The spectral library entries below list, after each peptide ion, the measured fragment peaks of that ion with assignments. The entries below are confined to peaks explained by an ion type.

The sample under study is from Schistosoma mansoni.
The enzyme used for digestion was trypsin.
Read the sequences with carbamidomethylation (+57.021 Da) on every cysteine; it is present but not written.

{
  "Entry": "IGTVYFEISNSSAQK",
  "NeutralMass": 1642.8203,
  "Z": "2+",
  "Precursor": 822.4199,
  "Mz": [120.081,129.103,136.076,147.113,159.077,171.113,254.150,257.162,258.145,272.161,283.145,311.140,353.218,433.242,520.274,634.316,721.348,834.434,963.477,1110.545,1273.612],
  "relInt": [98,227,383,89,82,94,494,93,185,478,88,99,138,213,232,182,790,470,725,1000,812],
  "annotation": ["immonium F","y(1)-H2O","immonium Y","y(1)","GT internal","b(2)","b(3)-H2O","y(2)-H2O","y(2)-NH3","b(3)","YF-CO internal","YF internal","b(4)-H2O","y(4)","y(5)","y(6)","y(7)","y(8)","y(9)","y(10)","y(11)"]
}
Match confidence: 99%